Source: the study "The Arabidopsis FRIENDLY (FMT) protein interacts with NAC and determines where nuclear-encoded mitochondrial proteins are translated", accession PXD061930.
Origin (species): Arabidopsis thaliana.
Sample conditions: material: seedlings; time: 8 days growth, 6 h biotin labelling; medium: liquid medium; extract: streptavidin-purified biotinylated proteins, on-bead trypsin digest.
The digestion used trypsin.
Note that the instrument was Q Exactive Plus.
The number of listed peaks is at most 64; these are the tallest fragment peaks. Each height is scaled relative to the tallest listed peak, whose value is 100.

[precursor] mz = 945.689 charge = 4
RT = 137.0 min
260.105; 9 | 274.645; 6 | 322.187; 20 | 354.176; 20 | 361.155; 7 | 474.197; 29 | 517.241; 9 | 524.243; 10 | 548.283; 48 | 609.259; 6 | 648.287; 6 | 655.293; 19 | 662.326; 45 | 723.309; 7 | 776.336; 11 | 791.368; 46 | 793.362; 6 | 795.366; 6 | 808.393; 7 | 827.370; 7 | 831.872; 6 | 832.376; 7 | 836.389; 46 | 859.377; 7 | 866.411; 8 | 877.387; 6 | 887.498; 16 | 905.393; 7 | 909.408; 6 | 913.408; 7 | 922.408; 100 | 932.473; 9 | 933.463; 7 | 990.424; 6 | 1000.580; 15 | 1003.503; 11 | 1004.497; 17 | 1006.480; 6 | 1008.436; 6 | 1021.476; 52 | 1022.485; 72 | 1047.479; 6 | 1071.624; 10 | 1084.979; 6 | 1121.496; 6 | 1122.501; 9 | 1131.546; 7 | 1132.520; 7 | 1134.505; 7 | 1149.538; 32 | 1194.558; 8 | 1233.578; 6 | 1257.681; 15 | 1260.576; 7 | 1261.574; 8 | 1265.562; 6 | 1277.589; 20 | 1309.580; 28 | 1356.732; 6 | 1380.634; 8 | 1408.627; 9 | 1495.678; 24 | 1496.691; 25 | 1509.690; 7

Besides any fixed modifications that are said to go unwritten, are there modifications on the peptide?
No, there is none to report.

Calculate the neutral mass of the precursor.
3778.727 Da, which is the difference m/z − 1.00728 multiplied by 4.

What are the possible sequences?
SVPTGSHEGGLPNFDPQQYMQTMQQVMENPEFR
Reliability: fairly confident, 90%

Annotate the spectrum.
int(MQ) 260.105
y4 2+ 274.645
y2 322.187
int(PQQ) 354.176
int(MQT) 361.155
int(PNFD) 474.197
int(PQQY) 517.241
y4 548.283
int(PTGSHE) 609.259
y5 662.326
int(PQQYMQ) 776.336
y6 791.368
b8 795.366
y7-NH3 905.393
b10 909.408
y7 922.408
b11-H2O 1004.497
b19 2+ 1006.480
y8 1021.476
b11 1022.485
y9-H2O 1131.546
y29 3+ 1132.520
y18-NH3 2+ 1134.505
y9 1149.538
b13 1233.578
y10-NH3 1260.576
y10-NH3 iso1 1261.574
y20-NH3 2+ 1265.562
y10 1277.589
b14 1380.634
y11 1408.627
b15 1495.678
b15 iso1 1496.691
y12 1509.690